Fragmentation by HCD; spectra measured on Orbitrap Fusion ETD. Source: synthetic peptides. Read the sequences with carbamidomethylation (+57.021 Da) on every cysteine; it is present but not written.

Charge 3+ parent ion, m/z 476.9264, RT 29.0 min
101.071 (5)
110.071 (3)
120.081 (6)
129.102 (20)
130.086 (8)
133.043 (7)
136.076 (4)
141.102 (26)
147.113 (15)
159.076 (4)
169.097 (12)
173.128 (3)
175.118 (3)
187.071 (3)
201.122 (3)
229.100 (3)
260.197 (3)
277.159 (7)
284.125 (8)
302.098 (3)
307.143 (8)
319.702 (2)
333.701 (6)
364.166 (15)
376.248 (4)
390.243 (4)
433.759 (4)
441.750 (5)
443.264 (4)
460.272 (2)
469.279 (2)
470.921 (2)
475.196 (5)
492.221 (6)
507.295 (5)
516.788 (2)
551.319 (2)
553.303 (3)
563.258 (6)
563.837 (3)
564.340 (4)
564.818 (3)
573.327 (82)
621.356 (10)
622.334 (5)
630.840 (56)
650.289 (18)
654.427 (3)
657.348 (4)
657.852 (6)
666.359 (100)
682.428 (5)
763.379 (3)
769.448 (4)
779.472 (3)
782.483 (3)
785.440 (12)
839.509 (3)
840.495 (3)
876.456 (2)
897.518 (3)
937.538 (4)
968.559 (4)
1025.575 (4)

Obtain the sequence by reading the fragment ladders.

The precursor, m/z 476.9264 with charge state 3+, has neutral mass 1427.757 Da.

y series read C-terminus first; origin at water plus a proton (19.018):
y1 147.113: +128.095 = K
y2 307.143: +160.030 = C(+57.02)
y3 364.166: +57.023 = G
y4 492.221: +128.055 = Q
y5 563.258: +71.037 = A
y6 650.289: +87.031 = S
y7 763.379: +113.090 = L/I
y8 876.456: +113.077 = L/I
Mass difference, last y ion to MH+: 552.31 = a stretch that the mass alone does not identify

From a start of one proton (1.007), the b ions read from the N-terminal end:
b2 169.097: +168.090 = possibly A + P
b3 284.125: +115.028 = D
b5 553.303: +269.178 = possibly L/I + R
b7 779.472: +226.169 = possibly L/I + L/I
b9 937.538: +158.066 = possibly A + S, or G + T

The steps fix [168.090 Da]D[269.178 Da]LLSAQGCK, where a mass stands for residues that they leave open. Mass does not tell L from I, so L stands for either.

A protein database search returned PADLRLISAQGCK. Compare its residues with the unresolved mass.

Gap 168.090 -> PA (168.090)
Gap 269.178 -> LR (269.185)
The whole peptide comes to 1427.755 Da, against 1427.757 measured.

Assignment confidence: 99%
What each peak is: imm. Q = 101.071 | y_1-H2O = 129.102 | y_1-NH3 = 130.086 | imm. C(cam) = 133.043 | a_2 = 141.102 | y_1 = 147.113 | int SA = 159.076 | b_2 = 169.097 | int IS-CO = 173.128 | int AD = 187.071 | int IS = 201.122 | b_5++ = 277.159 | b_3 = 284.125 | y_2 = 307.143 | b_6++ = 333.701 | y_3 = 364.166 | b_7++ = 390.243 | b_8++ = 433.759 | b_9-H2O++ = 460.272 | b_9++ = 469.279 | p-H2O+++ = 470.921 | y_4-NH3 = 475.196 | y_4 = 492.221 | y_9++ = 516.788 | b_5 = 553.303 | y_5 = 563.258 | y_10-NH3++ = 564.818 | y_10++ = 573.327 | y_11-NH3++ = 622.334 | y_11++ = 630.840 | y_6 = 650.289 | y_12-H2O++ = 657.348 | y_12-NH3++ = 657.852 | y_12++ = 666.359 | y_7 = 763.379 | b_7 = 779.472 | y_8 = 876.456 | b_9 = 937.538